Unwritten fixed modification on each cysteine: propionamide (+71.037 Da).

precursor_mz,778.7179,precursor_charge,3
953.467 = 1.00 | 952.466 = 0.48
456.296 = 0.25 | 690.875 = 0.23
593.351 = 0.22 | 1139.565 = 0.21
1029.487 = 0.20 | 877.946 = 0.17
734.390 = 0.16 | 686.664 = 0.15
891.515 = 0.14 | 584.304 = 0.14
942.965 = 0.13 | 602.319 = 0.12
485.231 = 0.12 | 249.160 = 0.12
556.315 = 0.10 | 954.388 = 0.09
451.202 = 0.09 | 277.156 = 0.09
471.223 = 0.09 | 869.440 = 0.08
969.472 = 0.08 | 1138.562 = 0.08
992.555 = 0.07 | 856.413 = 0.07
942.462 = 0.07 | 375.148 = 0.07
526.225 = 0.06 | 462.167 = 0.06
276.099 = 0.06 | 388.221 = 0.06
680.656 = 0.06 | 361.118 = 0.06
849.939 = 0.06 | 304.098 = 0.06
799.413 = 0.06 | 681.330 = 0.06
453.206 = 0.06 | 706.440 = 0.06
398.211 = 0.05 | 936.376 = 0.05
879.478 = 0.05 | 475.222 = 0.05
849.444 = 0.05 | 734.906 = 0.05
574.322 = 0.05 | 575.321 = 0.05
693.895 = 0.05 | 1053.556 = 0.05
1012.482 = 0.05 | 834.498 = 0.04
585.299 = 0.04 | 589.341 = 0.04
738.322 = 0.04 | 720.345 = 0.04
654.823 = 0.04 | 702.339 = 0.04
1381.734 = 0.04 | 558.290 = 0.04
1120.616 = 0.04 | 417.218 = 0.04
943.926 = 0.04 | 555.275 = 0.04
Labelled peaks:
* 456.296 = y4
* 593.351 = y5 +H
* 706.440 = y6 +L
* 834.498 = y7 +Q
* 891.515 = y8 +G
* 992.555 = y9 +T
* 1120.616 = y10 +Q
* 690.875 = y12++ +PY
* 734.390 = y13++ +S
* 849.444 = y15++ +TE
* 877.946 = y16++ +G
* 942.462 = y17++ +E
* 1029.487 = y18++ +C
* 686.664 = y18+++
* 277.156 = b2 +YL
* 451.202 = b3 +C
* 738.322 = b6 +EGT
* 954.388 = b8 +ES
* 869.440 = y16-NH3++
* 936.376 = b8-H2O
* 249.160 = a2
* 361.118 = internal CEG
* 462.167 = internal CEGT
* 849.939 = y15++ isotope
* 942.965 = y17++ isotope
Suggested sequence: YLCEGTESPYQTGQLHPAIR (very strong, 99%)
PTMs: only the fixed ones
Molecular formula: C102H156N28O33S
Precursor mass error: +8.9 ppm
Matched intensity: 42%
Backbone bonds with an ion: 14 of 19
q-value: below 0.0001
Taxon: Homo sapiens

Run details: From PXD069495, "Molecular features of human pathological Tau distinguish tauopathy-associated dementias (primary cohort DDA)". Species: Homo sapiens. Recorded for this sample: material: cerebral cortex; clinical group: Alzheimer disease; extract: sarkosyl-insoluble fraction. Proteins were cut into peptides with trypsin. The instrument in this experiment was timsTOF Pro.